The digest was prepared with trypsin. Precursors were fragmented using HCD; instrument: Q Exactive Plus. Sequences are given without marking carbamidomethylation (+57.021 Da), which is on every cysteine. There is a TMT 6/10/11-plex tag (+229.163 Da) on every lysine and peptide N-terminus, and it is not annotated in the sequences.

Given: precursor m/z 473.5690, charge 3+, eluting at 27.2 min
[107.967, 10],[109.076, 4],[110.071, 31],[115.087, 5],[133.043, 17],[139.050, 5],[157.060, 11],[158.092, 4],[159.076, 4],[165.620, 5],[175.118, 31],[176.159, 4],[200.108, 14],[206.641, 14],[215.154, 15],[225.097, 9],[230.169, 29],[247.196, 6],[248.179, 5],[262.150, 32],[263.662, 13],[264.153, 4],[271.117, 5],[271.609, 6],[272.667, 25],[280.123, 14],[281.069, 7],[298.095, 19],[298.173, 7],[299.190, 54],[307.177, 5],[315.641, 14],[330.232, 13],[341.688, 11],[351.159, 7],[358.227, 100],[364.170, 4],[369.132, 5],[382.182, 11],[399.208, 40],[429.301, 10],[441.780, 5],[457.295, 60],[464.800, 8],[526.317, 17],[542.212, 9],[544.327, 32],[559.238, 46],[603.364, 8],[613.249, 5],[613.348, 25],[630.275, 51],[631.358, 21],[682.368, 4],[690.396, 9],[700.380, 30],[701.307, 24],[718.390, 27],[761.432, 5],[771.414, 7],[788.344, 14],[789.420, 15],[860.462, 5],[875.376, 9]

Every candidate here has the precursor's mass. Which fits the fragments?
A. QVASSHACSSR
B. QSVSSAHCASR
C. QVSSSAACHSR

Answer: C

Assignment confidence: almost certain, 99%
Ions assigned:
b1: 358.227
b2: 457.295
y5: 630.275
y4: 559.238
y3: 399.208
y2: 262.150
b3: 544.327
Imm-H: 110.071
y1: 175.118
b5-H2O: 700.380
whole tag: 230.169
b5: 718.390
b4-H2O: 613.348
y6: 701.307
b4: 631.358
int. CH: 298.095
Imm-C(cam): 133.043
b3-H2O: 526.317
b6: 789.420
y7: 788.344
y3++: 200.108
y4++: 280.123
y5++: 315.641
a1: 330.232
y3-NH3: 382.182
a2: 429.301
y8: 875.376
int. HS: 225.097
a5: 690.396
y4-NH3: 542.212
a4: 603.364
y6++: 351.159
b6-H2O: 771.414
y4-NH3++: 271.609
b7: 860.462
y5-NH3: 613.249
a6: 761.432
y4-H2O++: 271.117
int. ACH: 369.132
int. SA: 159.076
y1-NH3: 158.092